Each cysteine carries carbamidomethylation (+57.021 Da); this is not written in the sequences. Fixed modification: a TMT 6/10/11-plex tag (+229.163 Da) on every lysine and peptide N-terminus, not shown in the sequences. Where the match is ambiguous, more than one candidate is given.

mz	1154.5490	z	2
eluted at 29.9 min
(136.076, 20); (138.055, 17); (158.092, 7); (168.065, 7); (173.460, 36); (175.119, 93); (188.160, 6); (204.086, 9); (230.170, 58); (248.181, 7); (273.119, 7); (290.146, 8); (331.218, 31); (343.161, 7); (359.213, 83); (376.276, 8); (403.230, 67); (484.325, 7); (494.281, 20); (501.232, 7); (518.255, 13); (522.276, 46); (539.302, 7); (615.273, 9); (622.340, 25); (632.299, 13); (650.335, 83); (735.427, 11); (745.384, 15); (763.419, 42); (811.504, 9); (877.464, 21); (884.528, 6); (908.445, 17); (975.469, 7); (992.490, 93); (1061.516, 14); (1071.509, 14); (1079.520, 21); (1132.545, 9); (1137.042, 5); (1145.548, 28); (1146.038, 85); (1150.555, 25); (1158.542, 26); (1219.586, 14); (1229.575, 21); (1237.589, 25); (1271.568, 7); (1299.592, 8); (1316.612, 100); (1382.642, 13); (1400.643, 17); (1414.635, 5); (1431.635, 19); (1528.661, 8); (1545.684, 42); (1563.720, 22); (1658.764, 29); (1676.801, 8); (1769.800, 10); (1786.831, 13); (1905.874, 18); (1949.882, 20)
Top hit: EYQLNDSASYYLNDLDR
Est. probability: 99%
Also possible: none
PTMs: only the fixed ones
Calculated monoisotopic mass: 2307.0858 Da
Precursor error: -1.0 ppm
Explained intensity: 91%
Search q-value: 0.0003
Residues whose order the peaks leave open: none
Annotation: y11 at 1316.612, y1 at 175.119, b6 at 992.490, p-NH3++ at 1146.038, b1 at 359.213, b3 at 650.335, y3 at 403.230, intact tag at 230.170, b2 at 522.276, y13 at 1545.684, b4 at 763.419, a1 at 331.218, y14 at 1658.764, p-H2O++ at 1145.548, y9 at 1158.542, a3 at 622.340, b8 at 1150.555, b9 at 1237.589, b11 at 1563.720, b5 at 877.464, y10 at 1229.575, b7 at 1079.520, a2 at 494.281, y16 at 1949.882, imm Y at 136.076, y12 at 1431.635, b14 at 1905.874, y7 at 908.445, b10 at 1400.643, y6 at 745.384, b9-H2O at 1219.586, b7-H2O at 1061.516, y8 at 1071.509, b10-H2O at 1382.642, y5 at 632.299, y4 at 518.255, y15 at 1786.831, a4 at 735.427, y15-NH3 at 1769.800, b8-H2O at 1132.545, y5-NH3 at 615.273, y2 at 290.146, y11-NH3 at 1299.592, b12 at 1676.801, y13-NH3 at 1528.661, y2-NH3 at 273.119, b6-NH3 at 975.469, y1-NH3 at 158.092, int. LND at 343.161, y4-NH3 at 501.232

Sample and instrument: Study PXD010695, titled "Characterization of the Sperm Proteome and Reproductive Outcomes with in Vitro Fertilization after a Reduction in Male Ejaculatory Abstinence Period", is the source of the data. Source species: Homo sapiens. Sample details: material: sperm from semen; clinical group: normal. Digestion was done with trypsin. Setup: Orbitrap Fusion, HCD.